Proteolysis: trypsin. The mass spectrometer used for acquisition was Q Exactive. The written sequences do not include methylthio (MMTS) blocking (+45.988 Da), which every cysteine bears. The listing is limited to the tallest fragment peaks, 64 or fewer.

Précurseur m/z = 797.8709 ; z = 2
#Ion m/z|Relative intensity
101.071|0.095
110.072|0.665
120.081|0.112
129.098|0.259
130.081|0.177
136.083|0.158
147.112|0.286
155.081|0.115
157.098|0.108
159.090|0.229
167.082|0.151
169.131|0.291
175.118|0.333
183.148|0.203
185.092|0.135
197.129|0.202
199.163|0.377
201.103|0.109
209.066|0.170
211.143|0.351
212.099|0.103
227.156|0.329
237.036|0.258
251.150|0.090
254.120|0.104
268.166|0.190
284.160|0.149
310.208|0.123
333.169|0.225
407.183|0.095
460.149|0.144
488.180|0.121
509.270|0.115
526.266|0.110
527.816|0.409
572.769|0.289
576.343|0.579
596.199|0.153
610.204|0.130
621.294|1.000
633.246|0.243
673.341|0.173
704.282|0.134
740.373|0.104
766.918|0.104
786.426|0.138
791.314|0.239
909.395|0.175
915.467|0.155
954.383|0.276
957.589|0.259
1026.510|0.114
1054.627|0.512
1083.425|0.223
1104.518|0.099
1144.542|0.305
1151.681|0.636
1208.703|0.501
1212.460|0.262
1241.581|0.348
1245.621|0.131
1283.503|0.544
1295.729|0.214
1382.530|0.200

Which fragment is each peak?
147.112 y1, 673.341 y5, 786.426 y6, 915.467 y7, 1245.621 y10, 237.036 b2, 101.071 imm Q, 110.072 imm H, 120.081 imm F

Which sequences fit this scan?
SCLTTQEIFNQHK (firm, 99%)
Another precursor seems to contribute: GGPSSGPPPATVTLSLR, 2+, precursor 797.44. Ions: 175.118 y1, 1054.627 y10, 1151.681 y11, 1208.703 y12, 1295.729 y13